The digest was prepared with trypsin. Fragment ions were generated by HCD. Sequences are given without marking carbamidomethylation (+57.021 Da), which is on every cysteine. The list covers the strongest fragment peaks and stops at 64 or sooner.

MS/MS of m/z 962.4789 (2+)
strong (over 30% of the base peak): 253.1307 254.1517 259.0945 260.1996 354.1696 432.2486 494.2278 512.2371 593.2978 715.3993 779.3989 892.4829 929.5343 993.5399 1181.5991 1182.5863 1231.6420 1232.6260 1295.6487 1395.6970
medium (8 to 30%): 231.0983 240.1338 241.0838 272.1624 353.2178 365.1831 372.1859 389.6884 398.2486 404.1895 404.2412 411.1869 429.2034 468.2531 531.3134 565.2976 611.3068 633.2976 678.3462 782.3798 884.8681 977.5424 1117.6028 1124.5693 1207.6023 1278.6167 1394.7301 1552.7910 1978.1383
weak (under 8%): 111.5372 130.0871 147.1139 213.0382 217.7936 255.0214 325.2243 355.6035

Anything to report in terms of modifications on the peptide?
Reportable modification: yes; oxidation on M13.

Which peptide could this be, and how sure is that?
#1 EELGTVNGMTITM(+15.99)VGDLK (secure, 99%)

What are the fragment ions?
* 130.09 = y1-NH3
* 147.11 = y1
* 231.10 = a2
* 241.08 = b2-H2O
* 254.15 = internal LGT-H2O
* 259.09 = b2
* 260.20 = y2
* 272.16 = internal LGT
* 354.17 = b3-H2O
* 372.19 = b3
* 411.19 = b4-H2O
* 429.20 = b4
* 432.25 = y4
* 512.24 = b5-H2O
* 531.31 = y5
* 611.31 = b6-H2O
* 678.35 = y6
* 715.40 = y7-CH4SO
* 779.40 = y7
* 782.38 = b8-H2O
* 892.48 = y8
* 929.53 = y9-CH4SO
* 993.54 = y9
* 1117.60 = y11-CH4SO
* 1124.57 = y10
* 1181.60 = y11
* 1231.64 = y12-CH4SO
* 1278.62 = y12-NH3
* 1295.65 = y12
* 1394.73 = y13
* 1552.79 = y15

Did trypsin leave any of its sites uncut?
None present.

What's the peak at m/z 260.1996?
The peak at m/z 260.1996 is the ion y2, which here means the last 2 residues (LK), charge 1+.

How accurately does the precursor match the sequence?
Theory gives m/z 962.4737; the error is then +5.4 ppm.